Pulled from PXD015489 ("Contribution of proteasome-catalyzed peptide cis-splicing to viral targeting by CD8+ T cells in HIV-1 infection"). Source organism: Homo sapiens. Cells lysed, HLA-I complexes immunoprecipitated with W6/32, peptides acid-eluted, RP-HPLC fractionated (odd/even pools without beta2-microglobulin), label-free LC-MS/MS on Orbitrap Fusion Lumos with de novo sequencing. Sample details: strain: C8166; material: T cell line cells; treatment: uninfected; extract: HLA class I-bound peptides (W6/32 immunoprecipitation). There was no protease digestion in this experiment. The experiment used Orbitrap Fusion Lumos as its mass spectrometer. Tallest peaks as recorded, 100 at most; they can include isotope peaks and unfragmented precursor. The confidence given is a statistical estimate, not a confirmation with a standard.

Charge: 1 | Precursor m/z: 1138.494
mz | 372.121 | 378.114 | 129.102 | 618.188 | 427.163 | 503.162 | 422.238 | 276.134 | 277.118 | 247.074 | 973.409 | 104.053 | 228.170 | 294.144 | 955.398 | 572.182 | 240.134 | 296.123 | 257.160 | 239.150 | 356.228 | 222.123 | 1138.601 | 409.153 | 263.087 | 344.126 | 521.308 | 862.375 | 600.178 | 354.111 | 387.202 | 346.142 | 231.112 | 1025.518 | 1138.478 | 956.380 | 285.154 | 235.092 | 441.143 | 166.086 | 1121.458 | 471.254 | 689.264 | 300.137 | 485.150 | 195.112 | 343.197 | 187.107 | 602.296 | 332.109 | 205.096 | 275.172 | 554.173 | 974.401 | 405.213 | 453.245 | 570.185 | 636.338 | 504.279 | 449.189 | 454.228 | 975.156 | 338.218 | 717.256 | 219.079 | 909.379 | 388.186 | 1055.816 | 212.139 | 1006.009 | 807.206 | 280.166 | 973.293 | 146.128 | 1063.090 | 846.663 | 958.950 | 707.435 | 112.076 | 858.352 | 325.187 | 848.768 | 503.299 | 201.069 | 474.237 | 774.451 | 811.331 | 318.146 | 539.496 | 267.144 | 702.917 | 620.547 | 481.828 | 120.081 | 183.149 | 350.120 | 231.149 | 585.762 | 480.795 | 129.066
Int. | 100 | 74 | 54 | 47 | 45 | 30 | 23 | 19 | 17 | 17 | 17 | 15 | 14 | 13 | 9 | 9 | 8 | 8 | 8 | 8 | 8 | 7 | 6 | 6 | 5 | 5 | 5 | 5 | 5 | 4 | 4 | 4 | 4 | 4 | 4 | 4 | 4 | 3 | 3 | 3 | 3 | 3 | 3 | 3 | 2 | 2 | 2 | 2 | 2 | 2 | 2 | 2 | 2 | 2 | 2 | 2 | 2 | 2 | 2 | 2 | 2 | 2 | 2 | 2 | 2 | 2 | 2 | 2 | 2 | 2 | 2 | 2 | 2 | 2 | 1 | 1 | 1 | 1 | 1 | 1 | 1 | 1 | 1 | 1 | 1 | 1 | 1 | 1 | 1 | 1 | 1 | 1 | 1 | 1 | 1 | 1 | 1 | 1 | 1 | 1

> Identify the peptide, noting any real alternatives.
[Gln->pyro-Glu]-QEMMDVKQF (0.99)

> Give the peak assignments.
mz,ion
104.05,imm M
120.08,imm F
166.09,y1
276.13,y2-H2O
294.14,y2
343.20,DVK internal
344.13,a3
346.14,MDV internal
356.23,VKQ internal
372.12,b3
378.11,MMD internal
422.24,y3
471.25,DVKQ internal
474.24,MDVK internal
485.15,b4-H2O
503.16,b4
503.30,y4-H2O
504.28,y4-NH3
521.31,y4
600.18,b5-H2O
618.19,b5
636.34,y5
689.26,a6
717.26,b6
955.40,b8-H2O
956.38,b8-NH3
973.41,b8
1121.46,p-NH3

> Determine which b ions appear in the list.
b3, b4, b5, b6 and b8.

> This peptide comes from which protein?
Acyl-protein thioesterase 1 (LYPLA1, O75608), residues 213 to 221.